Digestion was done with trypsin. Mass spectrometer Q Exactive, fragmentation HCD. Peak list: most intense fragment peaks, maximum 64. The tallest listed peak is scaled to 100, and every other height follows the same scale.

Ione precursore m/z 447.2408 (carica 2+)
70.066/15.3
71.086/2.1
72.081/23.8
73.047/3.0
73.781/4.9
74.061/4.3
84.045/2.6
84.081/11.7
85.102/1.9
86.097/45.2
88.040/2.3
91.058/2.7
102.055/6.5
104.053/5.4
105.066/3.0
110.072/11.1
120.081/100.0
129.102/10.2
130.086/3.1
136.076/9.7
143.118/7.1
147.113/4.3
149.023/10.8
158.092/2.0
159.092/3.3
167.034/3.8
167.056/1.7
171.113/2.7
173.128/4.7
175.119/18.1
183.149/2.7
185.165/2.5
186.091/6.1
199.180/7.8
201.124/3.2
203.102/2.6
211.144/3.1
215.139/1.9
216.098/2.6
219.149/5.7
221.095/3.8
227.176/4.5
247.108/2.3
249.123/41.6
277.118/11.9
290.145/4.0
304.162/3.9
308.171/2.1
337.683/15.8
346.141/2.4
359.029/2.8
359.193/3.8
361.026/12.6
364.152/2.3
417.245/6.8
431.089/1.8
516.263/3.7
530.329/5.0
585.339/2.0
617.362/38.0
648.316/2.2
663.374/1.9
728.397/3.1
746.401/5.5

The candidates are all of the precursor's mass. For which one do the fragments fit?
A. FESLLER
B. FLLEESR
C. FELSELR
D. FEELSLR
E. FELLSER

FESLLER, option A.

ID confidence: very strong, 99%
What each peak is: 84.05: imm E-H2O; 86.10: imm L/I; 102.06: imm E; 120.08: imm F; 158.09: y1-NH3; 173.13: int. SL-CO; 175.12: y1; 199.18: int. LL-CO; 201.12: int. SL; 227.18: int. LL; 249.12: a2; 277.12: b2; 304.16: y2; 346.14: b3-H2O; 364.15: b3; 417.25: y3; 530.33: y4; 617.36: y5; 728.40: y6-H2O; 746.40: y6